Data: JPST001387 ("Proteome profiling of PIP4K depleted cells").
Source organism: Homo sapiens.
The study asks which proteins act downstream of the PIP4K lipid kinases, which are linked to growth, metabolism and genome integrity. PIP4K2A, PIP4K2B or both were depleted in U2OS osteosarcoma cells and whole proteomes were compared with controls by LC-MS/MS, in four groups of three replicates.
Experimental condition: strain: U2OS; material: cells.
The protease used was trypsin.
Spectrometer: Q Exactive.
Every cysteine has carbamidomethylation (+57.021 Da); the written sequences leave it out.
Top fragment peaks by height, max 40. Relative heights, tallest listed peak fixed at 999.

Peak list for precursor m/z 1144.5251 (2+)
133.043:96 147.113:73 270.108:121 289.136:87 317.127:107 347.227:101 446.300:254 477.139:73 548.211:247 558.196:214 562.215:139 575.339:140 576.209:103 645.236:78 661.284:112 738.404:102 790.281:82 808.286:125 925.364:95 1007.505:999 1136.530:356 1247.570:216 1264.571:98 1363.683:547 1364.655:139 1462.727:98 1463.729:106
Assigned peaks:
- y9, 1007.505
- y12, 1363.683
- y10, 1136.530
- y4, 446.300
- a6, 548.211
- y11-NH3, 1247.570
- b6-H2O, 558.196
- y5, 575.339
- internal PGDYE, 562.215
- b8-H2O, 808.286
- internal PGD, 270.108
- internal PGDYEV, 661.284
- internal CGV, 317.127
- y13 iso1, 1463.729
- b6, 576.209
- y6, 738.404
- y3, 347.227
- y13, 1462.727
- immonium C(cam), 133.043
- b9, 925.364
- b7-H2O, 645.236
- y1, 147.113
- b5, 477.139
First choice: DGSCGVSYVVQEPGDYEVSIK [very high]
Calculated monoisotopic mass: 2287.0314 Da
Share of listed intensity explained: 92%
Bonds covered: 11 of 20
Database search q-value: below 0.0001
From protein: Filamin-C (FLNC, Q14315)
Protein positions: 2366-2386
Taxon: Homo sapiens
Precursor neutral mass: 2287.036 Da